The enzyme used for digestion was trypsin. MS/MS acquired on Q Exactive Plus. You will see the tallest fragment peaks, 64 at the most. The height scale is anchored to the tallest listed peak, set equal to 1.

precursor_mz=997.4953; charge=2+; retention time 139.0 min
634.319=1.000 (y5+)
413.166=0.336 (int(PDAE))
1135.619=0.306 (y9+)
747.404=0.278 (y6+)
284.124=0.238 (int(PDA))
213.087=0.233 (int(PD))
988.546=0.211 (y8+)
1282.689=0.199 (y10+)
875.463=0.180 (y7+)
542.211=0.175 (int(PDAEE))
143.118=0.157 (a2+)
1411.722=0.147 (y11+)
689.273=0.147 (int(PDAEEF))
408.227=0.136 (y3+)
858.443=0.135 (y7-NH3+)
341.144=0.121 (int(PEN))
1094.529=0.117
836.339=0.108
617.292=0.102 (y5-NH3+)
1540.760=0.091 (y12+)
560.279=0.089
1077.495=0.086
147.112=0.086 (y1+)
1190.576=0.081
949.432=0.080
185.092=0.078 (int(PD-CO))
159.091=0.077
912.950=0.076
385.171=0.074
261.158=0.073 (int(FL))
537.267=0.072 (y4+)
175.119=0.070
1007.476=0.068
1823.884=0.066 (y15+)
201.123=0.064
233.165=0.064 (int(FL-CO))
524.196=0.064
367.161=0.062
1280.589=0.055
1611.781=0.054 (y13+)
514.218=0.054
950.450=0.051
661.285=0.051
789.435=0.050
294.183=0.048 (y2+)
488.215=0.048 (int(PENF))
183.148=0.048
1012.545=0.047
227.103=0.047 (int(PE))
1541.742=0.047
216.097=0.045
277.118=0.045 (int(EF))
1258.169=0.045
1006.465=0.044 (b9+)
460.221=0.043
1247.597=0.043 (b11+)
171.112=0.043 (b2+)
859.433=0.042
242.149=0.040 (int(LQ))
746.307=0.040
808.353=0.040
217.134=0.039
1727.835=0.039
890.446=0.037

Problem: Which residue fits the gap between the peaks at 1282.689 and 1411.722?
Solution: With a residue mass of 129.043, glutamate (E) matches the gap of 129.033.

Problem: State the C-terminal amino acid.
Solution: K (lysine).

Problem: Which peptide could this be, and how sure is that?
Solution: GIPDAEEFFLQLPENFK (near certain, 99%)

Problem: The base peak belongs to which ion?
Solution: That peak, m/z 634.319, is y5+: the last 5 residues (PENFK), charge 1+.